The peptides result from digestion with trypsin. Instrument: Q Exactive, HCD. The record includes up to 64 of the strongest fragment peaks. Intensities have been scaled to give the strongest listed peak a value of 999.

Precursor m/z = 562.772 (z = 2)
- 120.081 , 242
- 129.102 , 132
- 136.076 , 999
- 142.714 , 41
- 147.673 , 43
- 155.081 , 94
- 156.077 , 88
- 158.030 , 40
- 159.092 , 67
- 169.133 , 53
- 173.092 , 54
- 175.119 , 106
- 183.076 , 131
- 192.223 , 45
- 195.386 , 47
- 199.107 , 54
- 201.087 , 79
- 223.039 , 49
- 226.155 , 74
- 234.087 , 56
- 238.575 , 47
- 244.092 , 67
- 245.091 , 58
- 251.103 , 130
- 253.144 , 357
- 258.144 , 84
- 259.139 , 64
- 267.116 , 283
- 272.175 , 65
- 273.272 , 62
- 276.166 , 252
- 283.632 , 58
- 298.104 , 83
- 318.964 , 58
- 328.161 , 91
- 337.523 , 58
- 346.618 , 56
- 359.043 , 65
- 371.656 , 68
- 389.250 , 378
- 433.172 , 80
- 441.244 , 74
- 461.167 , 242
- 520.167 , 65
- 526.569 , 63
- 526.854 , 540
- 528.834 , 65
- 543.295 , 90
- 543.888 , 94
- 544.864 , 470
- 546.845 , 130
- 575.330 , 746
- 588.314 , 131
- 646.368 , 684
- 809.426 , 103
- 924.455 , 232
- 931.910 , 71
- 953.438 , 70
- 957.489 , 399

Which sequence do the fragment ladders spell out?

The precursor at m/z 562.772, charge 2+, has a neutral mass of 1123.529 Da.

y ladder as read from the C-terminus, with water plus a proton (19.018) as the base:
y1 175.119: +156.101 = R
y2 276.166: +101.047 = T
y3 389.250: +113.084 = L/I
y4 575.330: +186.080 = W
y5 646.368: +71.038 = A
y6 809.426: +163.058 = Y
y7 924.455: +115.029 = D
MH+ minus the last y ion: 200.08 = a gap that fits A + E, or C + P (order open)

From these steps alone: [gap 200.08]DYAWLTR. I and L are not distinguished.

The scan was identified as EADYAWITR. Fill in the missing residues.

Gap 200.08 -> EA (200.080)
Its calculated mass is 1123.530 Da, and the precursor gives 1123.529.

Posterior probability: 0.99
Ions assigned: 136.076 imm Y, 575.330 y4+, 646.368 y5+, 389.250 y3+, 276.166 y2+, 461.167 b4-H2O+, 924.455 y7+, 183.076 b2-H2O+, 175.119 y1+, 809.426 y6+, 298.104 b3-H2O+, 201.087 b2+, 159.092 imm W, 259.139 y2-NH3+, 173.092 a2+